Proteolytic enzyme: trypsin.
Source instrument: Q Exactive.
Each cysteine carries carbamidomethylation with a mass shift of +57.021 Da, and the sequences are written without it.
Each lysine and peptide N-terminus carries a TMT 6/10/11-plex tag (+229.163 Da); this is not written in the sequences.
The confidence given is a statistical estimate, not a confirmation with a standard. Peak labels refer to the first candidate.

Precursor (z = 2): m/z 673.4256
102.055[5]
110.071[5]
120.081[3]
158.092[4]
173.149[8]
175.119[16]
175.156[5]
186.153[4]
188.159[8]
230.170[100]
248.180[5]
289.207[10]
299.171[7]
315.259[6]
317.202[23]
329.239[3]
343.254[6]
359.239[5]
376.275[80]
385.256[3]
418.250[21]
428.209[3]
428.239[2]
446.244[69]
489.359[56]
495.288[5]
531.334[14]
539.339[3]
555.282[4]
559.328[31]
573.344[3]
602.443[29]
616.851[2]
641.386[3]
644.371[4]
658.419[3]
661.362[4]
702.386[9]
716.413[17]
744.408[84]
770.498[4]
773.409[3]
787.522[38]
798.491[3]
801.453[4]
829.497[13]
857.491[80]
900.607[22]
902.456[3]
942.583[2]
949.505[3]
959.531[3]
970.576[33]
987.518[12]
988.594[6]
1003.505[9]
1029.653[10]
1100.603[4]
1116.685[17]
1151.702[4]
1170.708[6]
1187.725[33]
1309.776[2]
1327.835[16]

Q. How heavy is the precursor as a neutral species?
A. From (m/z − 1.00728) × 2 we get 1344.837 Da.

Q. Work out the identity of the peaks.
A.
376.275: y1+ +K
489.359: y2+ +I
602.443: y3+ +I
787.522: y5+ +NA
900.607: y6+ +I
1029.653: y7+ +E
317.202: b1+ +S
446.244: b2+ +E
559.328: b3+ +I
744.408: b5+ +NA
857.491: b6+ +I
970.576: b7+ +I
770.498: y5-NH3+
289.207: a1+
418.250: a2+
531.334: a3+
716.413: a5+
829.497: a6+
942.583: a7+
299.171: INA internal
102.055: imm. E
230.170: intact tag

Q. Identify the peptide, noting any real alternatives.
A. SEINAIIK (firm, 99%)

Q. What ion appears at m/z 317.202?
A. For m/z 317.202, the assignment is b1+: the first residue (S), charge 1+.

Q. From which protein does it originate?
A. YafY family transcriptional regulator (CV021_11830, A0A6B5T451), residues 98 to 105 (other genes whose proteins hold it: 7).

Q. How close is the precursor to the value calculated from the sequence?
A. -1.2 ppm, based on a calculated m/z of 673.4264.